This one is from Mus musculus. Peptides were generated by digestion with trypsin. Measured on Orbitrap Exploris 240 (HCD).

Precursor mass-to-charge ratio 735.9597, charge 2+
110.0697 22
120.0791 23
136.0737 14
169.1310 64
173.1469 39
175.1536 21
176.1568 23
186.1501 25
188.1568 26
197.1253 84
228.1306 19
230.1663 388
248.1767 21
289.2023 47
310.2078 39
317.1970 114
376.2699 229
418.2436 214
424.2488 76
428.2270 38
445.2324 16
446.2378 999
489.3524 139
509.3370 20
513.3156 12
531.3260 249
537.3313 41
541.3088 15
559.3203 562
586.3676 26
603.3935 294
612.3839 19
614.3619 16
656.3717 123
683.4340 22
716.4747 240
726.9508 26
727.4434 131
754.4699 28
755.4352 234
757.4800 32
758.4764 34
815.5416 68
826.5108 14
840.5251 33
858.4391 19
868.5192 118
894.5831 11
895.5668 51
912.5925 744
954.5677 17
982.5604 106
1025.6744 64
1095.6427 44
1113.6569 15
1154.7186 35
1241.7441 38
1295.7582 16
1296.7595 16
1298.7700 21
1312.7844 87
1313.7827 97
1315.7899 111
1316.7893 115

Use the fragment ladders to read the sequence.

The precursor sits at m/z 735.9597 with charge 2+, so the neutral mass is 1469.905 Da.

y series read C-terminus first; origin at water plus a proton (19.018):
y1 376.2699: +357.2521 = K(+229.16)
y2 489.3524: +113.0825 = L/I
y3 603.3935: +114.0411 = N
y4 716.4747: +113.0812 = L/I
y5 815.5416: +99.0669 = V
y6 912.5925: +97.0509 = P
y7 1025.6744: +113.0819 = L/I
y8 1154.7186: +129.0442 = E
Going from the last y ion to the whole peptide (MH+): 316.19 = S with the terminal +229.16

Reading the b ions from the N-terminus, with a proton (1.007) as the start:
b1 317.1970: +316.1897 = S with the terminal +229.16
b2 446.2378: +129.0408 = E
b3 559.3203: +113.0825 = L/I
b4 656.3717: +97.0514 = P
b5 755.4352: +99.0635 = V
b6 868.5192: +113.0840 = L/I
b7 982.5604: +114.0412 = N
b8 1095.6427: +113.0823 = L/I
Gap between the last b ion and the whole peptide (MH+, less water): 357.26 = K(+229.16)

Spectrum assigned to [+229.1629]-SEIPVINLK[+229.1629] (calc. 1469.922 Da). The ladders do not distinguish L from I.

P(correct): 99%
Fragment matches:
  169.13 int(PV-CO)
  197.13 int(PV)
  228.13 int(IN)
  230.17 cleaved tag
  289.20 a1
  310.21 int(IPV)
  317.20 b1
  376.27 y1
  418.24 a2
  424.25 int(PVIN)
  428.23 b2-H2O
  446.24 b2
  489.35 y2
  531.33 a3
  537.33 int(PVINL)
  541.31 b3-H2O
  559.32 b3
  586.37 y3-NH3
  603.39 y3
  656.37 b4
  716.47 y4
  726.95 precursor-H2O^2+
  727.44 precursor-NH3^2+
  755.44 b5
  815.54 y5
  840.53 a6
  868.52 b6
  895.57 y6-NH3
  912.59 y6
  954.57 a7
  982.56 b7
  1025.67 y7
  1095.64 b8
  1154.72 y8